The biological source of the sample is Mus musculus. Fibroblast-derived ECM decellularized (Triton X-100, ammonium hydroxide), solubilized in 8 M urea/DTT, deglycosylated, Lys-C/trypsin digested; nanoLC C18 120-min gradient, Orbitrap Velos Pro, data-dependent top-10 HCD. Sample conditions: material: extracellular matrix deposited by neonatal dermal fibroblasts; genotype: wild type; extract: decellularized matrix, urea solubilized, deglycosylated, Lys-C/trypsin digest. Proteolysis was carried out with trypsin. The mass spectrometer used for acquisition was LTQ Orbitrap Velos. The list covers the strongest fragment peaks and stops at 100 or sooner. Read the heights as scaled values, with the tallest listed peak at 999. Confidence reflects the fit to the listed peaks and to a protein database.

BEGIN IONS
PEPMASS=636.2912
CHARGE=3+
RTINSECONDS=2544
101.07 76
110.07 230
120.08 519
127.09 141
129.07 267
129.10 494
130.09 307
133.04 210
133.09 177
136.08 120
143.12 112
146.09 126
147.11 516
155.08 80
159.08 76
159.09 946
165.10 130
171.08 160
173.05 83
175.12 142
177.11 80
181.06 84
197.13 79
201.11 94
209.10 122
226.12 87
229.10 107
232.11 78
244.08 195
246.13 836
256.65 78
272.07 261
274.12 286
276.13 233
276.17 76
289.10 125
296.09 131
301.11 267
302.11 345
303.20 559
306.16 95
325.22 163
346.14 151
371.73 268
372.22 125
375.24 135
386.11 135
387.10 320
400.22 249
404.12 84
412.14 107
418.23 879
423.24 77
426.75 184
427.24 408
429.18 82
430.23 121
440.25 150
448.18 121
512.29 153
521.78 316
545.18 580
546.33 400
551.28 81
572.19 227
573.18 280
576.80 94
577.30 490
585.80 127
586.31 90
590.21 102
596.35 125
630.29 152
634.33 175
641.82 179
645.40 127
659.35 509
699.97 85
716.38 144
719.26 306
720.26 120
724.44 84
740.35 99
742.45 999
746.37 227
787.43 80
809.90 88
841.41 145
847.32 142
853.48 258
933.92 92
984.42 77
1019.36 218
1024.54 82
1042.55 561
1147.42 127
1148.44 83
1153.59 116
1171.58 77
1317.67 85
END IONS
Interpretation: QC[+57.0215]DWFQGDQPVKN[+0.9840]GVK
ID confidence: very strong, 99%
Other candidates: none
PTMs: carbamidomethylation on C2 and deamidation on N13
Chemical formula: C83H123N23O27S
Precursor mass error: -8.5 ppm
Bond coverage: 11 of 15
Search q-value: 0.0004
Source protein: Collagen alpha-3(VI) chain (Col6a3, E9PWQ3)
Location: 2832-2847
Taxon: Mus musculus
Residues the ladder does not order: Q1-C2, G7-Q9, G14-V15
Identified fragments: a1 101.07 | immonium F 120.08 | y1-H2O 129.10 | y1-NH3 130.09 | immonium C(cam) 133.04 | y1 147.11 | immonium W 159.09 | internal GD 173.05 | internal PV 197.13 | y4-NH3 2+ 201.11 | internal QP 226.12 | b2-NH3 272.07 | internal DW-CO 274.12 | internal FQ 276.13 | b2 289.10 | internal QGD 301.11 | internal DW 302.11 | y3 303.20 | internal PVK 325.22 | y7 2+ 371.73 | b3-H2O 386.11 | b3-NH3 387.10 | y4-H2O 400.22 | b3 404.12 | y4 418.23 | y8-NH3 2+ 427.24 | internal QGDQ 429.18 | internal PVKN[+0.9840] 440.25 | internal FQGD 448.18 | y10 2+ 521.78 | y5 546.33 | b4-H2O 572.19 | b4-NH3 573.18 | y11-H2O 2+ 576.80 | y11-NH3 2+ 577.30 | y11 2+ 585.80 | b4 590.21 | internal PVKN[+0.9840]GV 596.35 | p-H2O 3+ 630.29 | y6 645.40 | y12 2+ 659.35 | b5-H2O 719.26 | y7 742.45 | y14 2+ 809.90 | b6-H2O 847.32 | y8-NH3 853.48 | b8-H2O 1019.36 | y10-H2O 1024.54 | y10 1042.55 | b9-H2O 1147.42 | y11-NH3 1153.59